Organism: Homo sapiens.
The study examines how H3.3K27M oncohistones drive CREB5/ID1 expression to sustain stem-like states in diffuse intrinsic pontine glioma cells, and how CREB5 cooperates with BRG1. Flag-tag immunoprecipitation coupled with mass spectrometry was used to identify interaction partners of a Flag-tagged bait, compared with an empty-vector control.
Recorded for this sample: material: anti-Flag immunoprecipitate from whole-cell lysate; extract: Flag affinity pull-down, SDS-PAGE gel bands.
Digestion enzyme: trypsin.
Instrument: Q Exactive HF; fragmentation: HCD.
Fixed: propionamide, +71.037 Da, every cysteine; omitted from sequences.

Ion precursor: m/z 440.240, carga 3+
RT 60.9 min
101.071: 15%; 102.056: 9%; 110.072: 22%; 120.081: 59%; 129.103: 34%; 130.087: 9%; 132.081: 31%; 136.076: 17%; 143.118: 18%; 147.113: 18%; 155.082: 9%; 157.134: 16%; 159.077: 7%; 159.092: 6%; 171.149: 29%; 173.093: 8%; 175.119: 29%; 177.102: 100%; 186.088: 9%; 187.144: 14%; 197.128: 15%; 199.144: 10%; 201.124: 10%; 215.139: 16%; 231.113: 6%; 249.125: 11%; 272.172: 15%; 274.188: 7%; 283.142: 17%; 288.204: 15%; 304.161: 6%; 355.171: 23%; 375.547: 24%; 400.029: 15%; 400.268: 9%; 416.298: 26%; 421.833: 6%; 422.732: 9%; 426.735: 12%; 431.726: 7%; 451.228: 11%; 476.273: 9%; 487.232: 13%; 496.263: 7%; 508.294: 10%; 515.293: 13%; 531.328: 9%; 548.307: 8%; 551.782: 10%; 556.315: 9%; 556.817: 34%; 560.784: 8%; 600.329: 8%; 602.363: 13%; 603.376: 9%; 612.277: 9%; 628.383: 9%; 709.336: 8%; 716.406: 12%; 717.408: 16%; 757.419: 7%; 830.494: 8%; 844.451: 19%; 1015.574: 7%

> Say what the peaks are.
102.06 E immonium; 120.08 F immonium; 171.15 a2; 175.12 y1; 199.14 b2; 272.17 y2; 400.27 y3; 422.73 y7++; 496.26 y8++; 515.29 y4; 551.78 y9-H2O++; 560.78 y9++; 628.38 y5; 757.42 y6; 844.45 y7

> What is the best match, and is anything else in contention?
1) VVEFSELDKPR (confident)

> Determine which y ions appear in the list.
y1, y2, y3, y4, y5, y6, y7, y8 and y9.

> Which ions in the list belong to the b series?
b2.